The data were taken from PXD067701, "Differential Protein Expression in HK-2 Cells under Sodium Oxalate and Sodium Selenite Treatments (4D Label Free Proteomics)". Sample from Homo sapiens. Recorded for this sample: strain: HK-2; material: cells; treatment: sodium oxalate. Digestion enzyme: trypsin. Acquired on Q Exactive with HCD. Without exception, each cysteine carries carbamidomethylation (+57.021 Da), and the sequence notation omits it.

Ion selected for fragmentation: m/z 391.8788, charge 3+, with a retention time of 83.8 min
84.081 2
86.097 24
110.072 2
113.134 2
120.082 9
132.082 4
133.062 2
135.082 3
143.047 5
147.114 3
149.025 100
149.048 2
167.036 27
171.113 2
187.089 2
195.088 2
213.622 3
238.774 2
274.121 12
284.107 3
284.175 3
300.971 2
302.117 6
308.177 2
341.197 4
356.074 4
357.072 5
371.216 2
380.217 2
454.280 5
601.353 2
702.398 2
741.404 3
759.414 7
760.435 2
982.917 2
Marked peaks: 147.114 y1 +K | 284.175 y2 +H | 341.197 y3 +G | 454.280 y4 +L | 601.353 y5 +F | 702.398 y6 +T | 759.414 y7 +G | 380.217 y7++ | 302.117 b2 +DW | 741.404 y7-H2O | 371.216 y7-H2O++ | 284.107 b2-H2O | 274.121 a2 | 308.177 internal LGH | 84.081 immonium K-NH3 | 86.097 immonium L/I | 110.072 immonium H | 120.082 immonium F
Candidate peptides:
1. DWIGTFLGHK | 99%
Chemical formula: C56H80N14O14
Calculated mass: 1172.5978 Da
Mass error: +14.2 ppm
Bonds covered: 8 of 9
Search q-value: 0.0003
Protein: Serine-threonine kinase receptor-associated protein (STRAP, Q9Y3F4)
Protein positions: 50-59
Cleavage: one end was not made by the enzyme
Residues whose order the peaks leave open: D1-W2